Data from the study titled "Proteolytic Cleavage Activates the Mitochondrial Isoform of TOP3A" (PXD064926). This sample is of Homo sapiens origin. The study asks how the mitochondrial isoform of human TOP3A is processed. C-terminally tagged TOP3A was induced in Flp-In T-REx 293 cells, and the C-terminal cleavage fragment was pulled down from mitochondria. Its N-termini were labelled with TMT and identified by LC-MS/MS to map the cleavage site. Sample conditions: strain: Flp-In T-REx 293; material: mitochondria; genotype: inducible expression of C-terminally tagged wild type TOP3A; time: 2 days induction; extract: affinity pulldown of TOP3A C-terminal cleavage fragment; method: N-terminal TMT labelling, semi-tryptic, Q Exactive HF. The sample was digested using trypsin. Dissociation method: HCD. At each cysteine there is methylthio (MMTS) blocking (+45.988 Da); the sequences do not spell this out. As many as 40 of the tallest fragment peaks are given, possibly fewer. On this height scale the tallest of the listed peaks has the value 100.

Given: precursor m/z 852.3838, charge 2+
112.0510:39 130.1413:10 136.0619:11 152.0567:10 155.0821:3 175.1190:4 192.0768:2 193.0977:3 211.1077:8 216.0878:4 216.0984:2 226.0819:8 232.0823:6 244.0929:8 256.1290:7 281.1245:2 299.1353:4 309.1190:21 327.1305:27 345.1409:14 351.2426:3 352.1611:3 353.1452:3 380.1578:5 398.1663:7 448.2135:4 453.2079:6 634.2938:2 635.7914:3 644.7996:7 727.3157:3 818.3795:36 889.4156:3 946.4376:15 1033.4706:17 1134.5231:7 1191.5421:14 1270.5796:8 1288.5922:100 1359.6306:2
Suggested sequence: ENTAPGTSGAPSWTGDR
Conf.: 0.99
Modified residues: none
Monoisotopic mass: 1702.7547 Da
Explained intensity: 68%
Source protein: DNA topoisomerase 3-alpha (TOP3A, Q13472)
Residues: 938-954
Species: Homo sapiens
Neutral mass: 1702.753 Da
Interpreted peaks: {"y1": 175.1190, "y4": 448.2135, "y5": 634.2938, "y7": 818.3795, "y8": 889.4156, "y9": 946.4376, "y10": 1033.4706, "y11": 1134.5231, "y12": 1191.5421, "y13": 1288.5922, "y13^2+": 644.7996, "y14": 1359.6306, "b2": 244.0929, "b3": 345.1409, "y13-H2O": 1270.5796, "y13-H2O^2+": 635.7914, "b2-H2O": 226.0819, "b3-H2O": 327.1305, "b4-H2O": 398.1663, "a2": 216.0984, "PG internal": 155.0821, "PGT internal": 256.1290}